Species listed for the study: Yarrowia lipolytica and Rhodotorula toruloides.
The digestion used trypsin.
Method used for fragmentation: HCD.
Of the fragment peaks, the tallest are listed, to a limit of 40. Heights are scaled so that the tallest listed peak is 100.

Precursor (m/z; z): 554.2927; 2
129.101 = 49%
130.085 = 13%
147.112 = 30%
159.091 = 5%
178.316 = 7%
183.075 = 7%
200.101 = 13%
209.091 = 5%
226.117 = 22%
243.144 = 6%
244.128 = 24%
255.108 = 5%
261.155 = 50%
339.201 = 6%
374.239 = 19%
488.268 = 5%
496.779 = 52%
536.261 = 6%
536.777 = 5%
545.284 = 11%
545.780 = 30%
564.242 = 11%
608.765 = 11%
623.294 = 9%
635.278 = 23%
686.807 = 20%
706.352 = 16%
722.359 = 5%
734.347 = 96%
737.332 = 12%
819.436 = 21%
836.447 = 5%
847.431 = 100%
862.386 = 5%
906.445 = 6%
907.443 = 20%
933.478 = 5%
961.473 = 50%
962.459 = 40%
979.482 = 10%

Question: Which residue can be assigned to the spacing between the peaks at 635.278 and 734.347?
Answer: Measured gap 99.069 versus residue mass 99.068: a match to valine (V).

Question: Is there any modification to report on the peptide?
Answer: Negative.

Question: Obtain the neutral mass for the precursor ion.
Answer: M = (m/z − 1.00728) × 2 = 1106.571 Da.

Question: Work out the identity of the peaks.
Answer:
129.10,y1-H2O
130.09,y1-NH3
147.11,y1
243.14,y2-H2O
244.13,y2-NH3
255.11,b2-NH3
261.16,y2
374.24,y3
488.27,y8-NH3(2+)
496.78,y8(2+)
545.28,parent-H2O(2+)
545.78,parent-NH3(2+)
564.24,b4
635.28,b5
706.35,a6
734.35,b6
819.44,a7
836.45,y7
847.43,b7
933.48,a8
961.47,b8

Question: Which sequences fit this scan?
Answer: DRYEAVLNK
Estimated confidence: 0.99

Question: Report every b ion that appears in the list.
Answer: b4, b5, b6, b7 and b8.

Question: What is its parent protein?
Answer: RHTO0S09e05138g1_1 (RHTO0S_09e05138g, A0A061BC52, Rhodotorula toruloides), residues 3306 to 3314; number of other genes with the same peptide: 2.